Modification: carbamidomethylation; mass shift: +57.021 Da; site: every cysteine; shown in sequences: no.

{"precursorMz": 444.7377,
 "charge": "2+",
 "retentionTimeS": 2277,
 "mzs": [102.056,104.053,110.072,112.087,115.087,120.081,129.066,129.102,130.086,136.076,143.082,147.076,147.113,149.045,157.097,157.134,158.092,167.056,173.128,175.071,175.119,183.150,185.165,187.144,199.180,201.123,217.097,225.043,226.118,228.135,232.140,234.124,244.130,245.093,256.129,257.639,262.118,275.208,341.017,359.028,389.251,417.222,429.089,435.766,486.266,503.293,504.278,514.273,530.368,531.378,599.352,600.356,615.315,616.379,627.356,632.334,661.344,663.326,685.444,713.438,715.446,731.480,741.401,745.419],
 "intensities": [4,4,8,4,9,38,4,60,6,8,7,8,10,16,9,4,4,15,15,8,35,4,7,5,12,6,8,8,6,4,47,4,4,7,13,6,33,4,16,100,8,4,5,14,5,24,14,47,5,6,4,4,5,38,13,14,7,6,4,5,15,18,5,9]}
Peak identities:
175.119: y1
417.222: y3
514.273: y4
257.639: y4^2
627.356: y5
741.401: y6
262.118: b2
158.092: y1-NH3
245.093: b2-NH3
234.124: a2
112.087: Imm-R-NH3
120.081: Imm-F
Likeliest peptide: FNLPQNR
Match confidence: almost certain, 99%
Modifications: none
Molecular formula: C39H61N13O11
Mass error: -0.6 ppm
Bonds covered: 5 of 6
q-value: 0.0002
Protein match: FMR1-interacting protein NUFIP1 (Nufip1, Q9QXX8)
Organism: Mus musculus
Precursor neutral mass: 887.461 Da

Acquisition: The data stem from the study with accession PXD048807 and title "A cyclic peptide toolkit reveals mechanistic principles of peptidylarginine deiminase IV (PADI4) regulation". Taxon: Mus musculus. The study develops cyclic peptide modulators of the citrullinating enzyme PADI4. A biotinylated inert PADI4 binder (bio-PADI4_7) or its scrambled control was used to pull down PADI4 and its interacting proteins from mouse embryonic stem cells stably expressing human PADI4. The cells were grown in serum medium or in KSR/2i medium, which activates PADI4, in triplicate. Conditions of this sample: strain: E14 mouse embryonic stem cells; material: cell lysate; genotype: stable expression of human PADI4; extract: cyclic peptide pull-down. The proteins were cleaved with trypsin. Instrument: Q Exactive (fragmentation by HCD).